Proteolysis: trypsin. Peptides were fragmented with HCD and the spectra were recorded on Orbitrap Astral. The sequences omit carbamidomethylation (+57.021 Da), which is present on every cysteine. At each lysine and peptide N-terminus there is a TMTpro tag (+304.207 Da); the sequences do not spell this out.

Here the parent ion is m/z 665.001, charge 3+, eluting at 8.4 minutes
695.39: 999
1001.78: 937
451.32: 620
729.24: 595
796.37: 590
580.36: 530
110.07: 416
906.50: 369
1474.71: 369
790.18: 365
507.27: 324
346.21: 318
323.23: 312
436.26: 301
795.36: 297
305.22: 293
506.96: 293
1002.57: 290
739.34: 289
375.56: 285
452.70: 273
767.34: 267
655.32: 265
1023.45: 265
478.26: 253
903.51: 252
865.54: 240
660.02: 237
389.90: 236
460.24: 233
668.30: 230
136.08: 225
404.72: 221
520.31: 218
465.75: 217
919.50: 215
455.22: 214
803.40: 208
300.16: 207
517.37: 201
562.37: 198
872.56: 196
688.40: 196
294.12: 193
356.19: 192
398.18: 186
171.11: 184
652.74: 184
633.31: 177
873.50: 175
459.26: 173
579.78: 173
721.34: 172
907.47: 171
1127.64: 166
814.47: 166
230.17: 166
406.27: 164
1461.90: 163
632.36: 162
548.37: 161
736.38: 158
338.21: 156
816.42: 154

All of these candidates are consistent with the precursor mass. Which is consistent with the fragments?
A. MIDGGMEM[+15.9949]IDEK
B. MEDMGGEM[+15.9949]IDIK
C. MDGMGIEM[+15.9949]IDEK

Pick C, MDGMGIEM[+15.9949]IDEK.

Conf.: 99%
Identified fragments: {"695.39": "y3", "451.32": "y1", "796.37": "b5", "580.36": "y2", "436.26": "b1", "305.22": "cleaved tag", "739.34": "b4", "478.26": "y5(2+)", "300.16": "internal GIE", "721.34": "b4-H2O"}